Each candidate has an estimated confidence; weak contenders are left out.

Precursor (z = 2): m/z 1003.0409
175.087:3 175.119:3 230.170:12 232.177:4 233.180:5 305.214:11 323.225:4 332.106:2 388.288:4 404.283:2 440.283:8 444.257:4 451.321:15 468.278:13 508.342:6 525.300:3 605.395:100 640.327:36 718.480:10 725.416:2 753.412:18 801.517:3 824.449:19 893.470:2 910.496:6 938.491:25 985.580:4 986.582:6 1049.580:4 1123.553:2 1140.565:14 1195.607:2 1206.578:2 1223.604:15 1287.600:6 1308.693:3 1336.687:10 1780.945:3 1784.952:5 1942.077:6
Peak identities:
tag ion	305.214
a1	440.283
y1	451.321
b1	468.278
y2	508.342
b2	525.300
y3	605.395
b3	640.327
y4	718.480
a4	725.416
b4	753.412
y5-CH4SO	801.517
b5	824.449
a6	910.496
b6	938.491
b7	1140.565
b8-CH4SO	1223.604
b8	1287.600
b9-CH4SO	1336.687
Proposed sequence: (+304.21)-YGDLANW(+15.99)M(+15.99)IPGK(+304.21)
Probability correct: 0.90
Modified residues: a TMTpro tag on the N-terminus, oxidation on W7, oxidation on M8 and a TMTpro tag on K12
Chemical formula: C79[13C]14H143N17[15N]4O25S
Monoisotopic mass: 2004.0636 Da
Share of listed intensity explained: 79%
Bond coverage: 11 of 11
Measured neutral mass: 2004.067 Da

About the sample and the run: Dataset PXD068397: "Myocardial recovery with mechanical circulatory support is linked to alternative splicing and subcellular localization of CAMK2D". Sample source (organism): Homo sapiens. The proteins had been digested by trypsin. The experiment used Q Exactive HF-X as its mass spectrometer. Note that fragments of known charge are reported as if singly charged.